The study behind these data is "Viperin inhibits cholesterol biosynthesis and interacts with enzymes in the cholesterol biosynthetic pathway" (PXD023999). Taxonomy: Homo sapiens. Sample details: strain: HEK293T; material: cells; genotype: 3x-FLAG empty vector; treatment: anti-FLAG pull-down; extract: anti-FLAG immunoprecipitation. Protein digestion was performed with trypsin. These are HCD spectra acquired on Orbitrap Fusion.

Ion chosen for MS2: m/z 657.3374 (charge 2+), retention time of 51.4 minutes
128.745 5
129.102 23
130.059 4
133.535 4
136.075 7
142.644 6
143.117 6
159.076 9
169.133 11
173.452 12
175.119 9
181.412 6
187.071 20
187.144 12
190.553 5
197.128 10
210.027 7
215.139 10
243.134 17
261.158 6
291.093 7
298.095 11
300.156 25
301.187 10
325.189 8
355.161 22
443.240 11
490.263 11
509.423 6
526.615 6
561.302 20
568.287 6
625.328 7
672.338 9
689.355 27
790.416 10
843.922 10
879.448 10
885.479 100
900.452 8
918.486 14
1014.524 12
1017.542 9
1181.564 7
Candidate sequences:
* GELEPVQATQNK [very high, 99%]
Mods: none
Chemical formula: C55H92N16O21
Monoisotopic mass: 1312.6623 Da
Error: -1.6 ppm
Protein: Eukaryotic translation initiation factor 3 subunit G (EIF3G, O75821)
Position in protein: 198-209
Taxon: Homo sapiens
Measured neutral mass: 1312.660 Da
Explained peaks:
261.16	y2+ +NK
490.26	y4+ +TQ
561.30	y5+ +A
689.36	y6+ +Q
885.48	y8+ +PV
443.24	y8++
1014.52	y9+ +E
187.07	b2+ +GE
300.16	b3+ +L
625.33	b6+ +EPV
129.10	y1-H2O+
672.34	y6-NH3+
159.08	a2+
169.13	int(PV-CO)
197.13	int(PV)
215.14	int(EL-CO)
243.13	int(EL)
325.19	int(PVQ)